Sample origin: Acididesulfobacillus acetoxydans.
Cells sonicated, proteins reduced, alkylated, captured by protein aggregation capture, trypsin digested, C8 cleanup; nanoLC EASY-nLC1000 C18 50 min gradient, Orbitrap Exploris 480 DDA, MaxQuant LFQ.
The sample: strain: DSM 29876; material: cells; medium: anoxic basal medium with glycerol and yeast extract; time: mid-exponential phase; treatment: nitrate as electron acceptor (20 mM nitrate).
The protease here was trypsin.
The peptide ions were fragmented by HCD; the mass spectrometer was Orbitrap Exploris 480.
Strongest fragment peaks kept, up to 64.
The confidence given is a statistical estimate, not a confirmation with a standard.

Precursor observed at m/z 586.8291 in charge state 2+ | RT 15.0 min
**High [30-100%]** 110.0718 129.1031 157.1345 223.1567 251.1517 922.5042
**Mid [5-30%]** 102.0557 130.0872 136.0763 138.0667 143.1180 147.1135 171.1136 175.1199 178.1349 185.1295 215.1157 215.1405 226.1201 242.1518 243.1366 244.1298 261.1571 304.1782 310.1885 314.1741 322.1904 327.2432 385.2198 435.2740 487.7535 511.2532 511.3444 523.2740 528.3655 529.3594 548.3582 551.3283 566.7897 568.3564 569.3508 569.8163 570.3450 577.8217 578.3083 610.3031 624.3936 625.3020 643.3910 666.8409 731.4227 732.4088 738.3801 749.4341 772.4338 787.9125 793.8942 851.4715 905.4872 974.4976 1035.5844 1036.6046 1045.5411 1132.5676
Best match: HIAILNSYNK (99%)
Modifications: none | Molecular formula: C53H85N15O15 | Theoretical neutral mass: 1171.6350 Da | Mass error: +7.4 ppm | Explained intensity: 60% | Bonds covered: 9 of 9 | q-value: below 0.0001 | Protein match: DNA replication and repair protein RecF (recF, A0A8S0WL47) | Residues: 143-152 | Species: Acididesulfobacillus acetoxydans | Observed mass: 1171.644 Da
Assigned peaks:
147.1135  y1
261.1571  y2
511.2532  y4
625.3020  y5
738.3801  y6
851.4715  y7
922.5042  y8
1035.5844  y9
251.1517  b2
322.1904  b3
435.2740  b4
548.3582  b5
749.4341  b7
129.1031  y1-H2O
130.0872  y1-NH3
244.1298  y2-NH3
304.1782  b3-H2O
731.4227  b7-H2O
732.4088  b7-NH3
223.1567  a2
577.8217  prec-H2O++
157.1345  internal IA-CO
185.1295  internal IA
110.0718  imm H
136.0763  imm Y